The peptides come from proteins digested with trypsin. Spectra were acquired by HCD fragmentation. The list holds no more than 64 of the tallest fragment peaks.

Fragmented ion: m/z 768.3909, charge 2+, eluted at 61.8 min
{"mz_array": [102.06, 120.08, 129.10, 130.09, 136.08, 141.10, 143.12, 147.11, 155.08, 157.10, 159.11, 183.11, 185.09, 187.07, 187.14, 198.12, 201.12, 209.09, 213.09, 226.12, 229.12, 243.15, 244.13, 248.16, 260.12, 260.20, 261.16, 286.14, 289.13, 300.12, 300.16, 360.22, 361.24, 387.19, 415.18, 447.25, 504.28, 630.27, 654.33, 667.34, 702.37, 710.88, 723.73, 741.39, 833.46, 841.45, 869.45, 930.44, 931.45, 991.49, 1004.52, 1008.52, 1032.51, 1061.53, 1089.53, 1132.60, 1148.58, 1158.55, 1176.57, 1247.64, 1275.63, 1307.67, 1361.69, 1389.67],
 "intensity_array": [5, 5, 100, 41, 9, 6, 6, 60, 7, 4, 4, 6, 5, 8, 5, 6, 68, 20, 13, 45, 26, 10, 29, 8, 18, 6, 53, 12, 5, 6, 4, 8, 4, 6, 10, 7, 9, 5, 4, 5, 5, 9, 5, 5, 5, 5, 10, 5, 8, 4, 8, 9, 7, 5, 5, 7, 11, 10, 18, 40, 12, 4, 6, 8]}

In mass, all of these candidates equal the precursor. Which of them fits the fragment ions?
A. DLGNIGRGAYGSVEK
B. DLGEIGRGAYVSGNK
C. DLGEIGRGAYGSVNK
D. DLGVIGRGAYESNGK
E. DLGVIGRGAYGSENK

C, sequence DLGEIGRGAYGSVNK. For the b and y ions, the match counts are 7 for A, 16 for B, 20 for C, 7 for D and 9 for E.

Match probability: 90%
What each peak is: immonium E at 102.06, y1-H2O at 129.10, y1-NH3 at 130.09, immonium Y at 136.08, y1 at 147.11, internal GE at 187.07, a2 at 201.12, b2 at 229.12, y2-H2O at 243.15, y2-NH3 at 244.13, y2 at 261.16, b3 at 286.14, internal LGE at 300.16, y3 at 360.22, a4 at 387.19, b4 at 415.18, y4 at 447.25, y5 at 504.28, y13^2+ at 654.33, y6 at 667.34, y14-NH3^2+ at 702.37, y14^2+ at 710.88, b7 at 741.39, a9 at 841.45, b9 at 869.45, y10-NH3 at 991.49, a10 at 1004.52, y10 at 1008.52, b10 at 1032.51, a11 at 1061.53, b11 at 1089.53, a12 at 1148.58, b12-H2O at 1158.55, b12 at 1176.57, a13 at 1247.64, b13 at 1275.63, y13 at 1307.67, a14 at 1361.69, b14 at 1389.67